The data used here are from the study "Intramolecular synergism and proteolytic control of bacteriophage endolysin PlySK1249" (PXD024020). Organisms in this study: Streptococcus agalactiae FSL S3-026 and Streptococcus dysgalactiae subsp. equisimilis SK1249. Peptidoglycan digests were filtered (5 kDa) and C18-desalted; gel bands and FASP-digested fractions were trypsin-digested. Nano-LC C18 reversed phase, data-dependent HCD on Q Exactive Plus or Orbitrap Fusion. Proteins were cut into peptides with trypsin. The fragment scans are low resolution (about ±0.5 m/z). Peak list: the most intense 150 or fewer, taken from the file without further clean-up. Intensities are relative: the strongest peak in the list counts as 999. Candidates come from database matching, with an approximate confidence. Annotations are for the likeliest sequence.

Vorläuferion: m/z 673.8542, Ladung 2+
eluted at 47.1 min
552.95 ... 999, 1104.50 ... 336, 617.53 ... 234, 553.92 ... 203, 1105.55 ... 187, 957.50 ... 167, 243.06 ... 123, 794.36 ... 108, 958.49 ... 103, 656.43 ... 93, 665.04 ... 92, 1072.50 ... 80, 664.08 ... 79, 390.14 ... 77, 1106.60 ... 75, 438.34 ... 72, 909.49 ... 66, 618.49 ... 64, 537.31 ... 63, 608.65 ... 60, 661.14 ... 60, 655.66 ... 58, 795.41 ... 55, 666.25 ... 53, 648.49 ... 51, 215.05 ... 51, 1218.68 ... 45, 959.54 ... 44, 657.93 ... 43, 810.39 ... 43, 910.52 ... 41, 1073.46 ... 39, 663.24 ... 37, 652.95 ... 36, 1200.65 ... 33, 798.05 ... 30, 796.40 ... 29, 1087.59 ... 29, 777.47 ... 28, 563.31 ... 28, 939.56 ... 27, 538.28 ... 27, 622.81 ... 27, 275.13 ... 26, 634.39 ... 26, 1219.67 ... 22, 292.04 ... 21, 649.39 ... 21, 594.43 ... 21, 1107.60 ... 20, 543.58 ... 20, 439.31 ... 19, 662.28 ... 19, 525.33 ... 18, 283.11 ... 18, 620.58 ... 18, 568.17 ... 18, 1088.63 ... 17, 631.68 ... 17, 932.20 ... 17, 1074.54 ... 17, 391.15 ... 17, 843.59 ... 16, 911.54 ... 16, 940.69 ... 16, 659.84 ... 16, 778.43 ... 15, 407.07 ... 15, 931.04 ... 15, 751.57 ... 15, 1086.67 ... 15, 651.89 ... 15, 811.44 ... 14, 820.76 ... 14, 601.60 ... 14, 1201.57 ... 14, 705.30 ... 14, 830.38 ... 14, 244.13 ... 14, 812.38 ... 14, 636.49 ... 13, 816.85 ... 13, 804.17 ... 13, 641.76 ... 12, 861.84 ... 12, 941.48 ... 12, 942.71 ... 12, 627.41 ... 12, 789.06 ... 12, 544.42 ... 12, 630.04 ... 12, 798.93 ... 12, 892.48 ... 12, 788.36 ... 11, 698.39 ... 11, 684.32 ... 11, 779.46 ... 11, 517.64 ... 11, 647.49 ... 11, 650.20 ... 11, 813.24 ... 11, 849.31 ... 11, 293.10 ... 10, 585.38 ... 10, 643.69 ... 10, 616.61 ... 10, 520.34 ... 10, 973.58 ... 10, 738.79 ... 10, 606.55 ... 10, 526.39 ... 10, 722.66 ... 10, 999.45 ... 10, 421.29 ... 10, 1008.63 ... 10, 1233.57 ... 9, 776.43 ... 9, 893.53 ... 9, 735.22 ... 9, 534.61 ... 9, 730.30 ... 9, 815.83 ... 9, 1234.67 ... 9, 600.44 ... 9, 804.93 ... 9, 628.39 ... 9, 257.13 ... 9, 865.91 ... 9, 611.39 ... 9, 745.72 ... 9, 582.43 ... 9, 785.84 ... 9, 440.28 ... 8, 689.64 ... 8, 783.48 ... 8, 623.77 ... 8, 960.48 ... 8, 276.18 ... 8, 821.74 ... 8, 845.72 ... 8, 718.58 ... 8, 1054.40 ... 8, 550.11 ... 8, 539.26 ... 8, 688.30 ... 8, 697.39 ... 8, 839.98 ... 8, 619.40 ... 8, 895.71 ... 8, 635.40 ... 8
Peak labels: y2+ (275.13) | y3+ (438.34) | y4+ (537.31) | y6+ (794.36) | y7+ (957.50) | y8+ (1104.50) | y8++ (552.95) | y9++ (617.53) | b2+ (243.06) | b3+ (390.14) | b6+ (810.39) | b7+ (909.49) | b8+ (1072.50) | b9+ (1200.65) | y7-H2O+ (939.56) | b5-H2O+ (663.24) | a2+ (215.05) | precursor-H2O++ (665.04) | b3+ isotope (391.15) | y3+ isotope (439.31) | y4+ isotope (538.28) | y6+ isotope (795.41) | b6+ isotope (811.44) | b7+ isotope (910.52) | y7-H2O+ isotope (940.69) | y7+ isotope (958.49) | b8+ isotope (1073.46) | y8+ isotope (1105.55) | b9+ isotope (1201.57)
Assignment: IEFYQEVYKK
Probability: 99%
Mass error: +1.5 ppm; Bond coverage: 8 of 9; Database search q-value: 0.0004; Order not shown by the fragments: Q5-E6